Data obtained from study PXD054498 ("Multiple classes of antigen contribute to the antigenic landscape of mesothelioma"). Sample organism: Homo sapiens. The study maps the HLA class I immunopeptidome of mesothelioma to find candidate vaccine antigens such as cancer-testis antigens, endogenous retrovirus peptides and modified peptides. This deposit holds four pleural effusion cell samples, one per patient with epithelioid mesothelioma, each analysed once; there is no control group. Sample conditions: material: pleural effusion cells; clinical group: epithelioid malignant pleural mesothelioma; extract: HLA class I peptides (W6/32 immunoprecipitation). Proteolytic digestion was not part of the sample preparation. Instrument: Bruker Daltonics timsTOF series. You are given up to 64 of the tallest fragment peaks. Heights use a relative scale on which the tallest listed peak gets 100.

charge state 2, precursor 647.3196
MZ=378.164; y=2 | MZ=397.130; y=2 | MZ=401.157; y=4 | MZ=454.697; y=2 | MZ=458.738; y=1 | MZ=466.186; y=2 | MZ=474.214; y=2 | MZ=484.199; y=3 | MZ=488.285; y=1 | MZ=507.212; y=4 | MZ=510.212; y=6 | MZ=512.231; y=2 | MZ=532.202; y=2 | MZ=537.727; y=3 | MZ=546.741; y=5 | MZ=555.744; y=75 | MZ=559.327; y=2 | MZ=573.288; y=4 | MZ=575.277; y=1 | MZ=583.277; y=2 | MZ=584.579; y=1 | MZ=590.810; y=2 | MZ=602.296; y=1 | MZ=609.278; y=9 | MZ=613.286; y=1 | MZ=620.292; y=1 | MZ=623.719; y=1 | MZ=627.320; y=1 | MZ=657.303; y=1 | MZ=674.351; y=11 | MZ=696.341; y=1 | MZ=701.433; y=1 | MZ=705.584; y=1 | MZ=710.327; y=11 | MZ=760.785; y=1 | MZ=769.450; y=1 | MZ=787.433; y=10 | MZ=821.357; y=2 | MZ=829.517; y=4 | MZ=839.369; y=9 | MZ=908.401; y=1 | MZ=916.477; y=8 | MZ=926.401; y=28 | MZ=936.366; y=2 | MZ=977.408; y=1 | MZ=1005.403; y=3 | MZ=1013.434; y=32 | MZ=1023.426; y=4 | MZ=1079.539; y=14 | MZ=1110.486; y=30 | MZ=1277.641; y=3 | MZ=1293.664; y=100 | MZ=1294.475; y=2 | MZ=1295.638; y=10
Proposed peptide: DVYELDAKQGR [90%]
Modifications: none; Calculated mass: 1292.6361 Da; Error: -8.8 ppm; Bonds covered: 6 of 10; Observed mass: 1292.625 Da
Fragment ions: 378.16 [b3], 458.74 [y8(2+)], 488.29 [y4], 507.21 [b4], 559.33 [y5], 620.29 [b5], 674.35 [y6], 787.43 [y7], 916.48 [y8], 1079.54 [y9]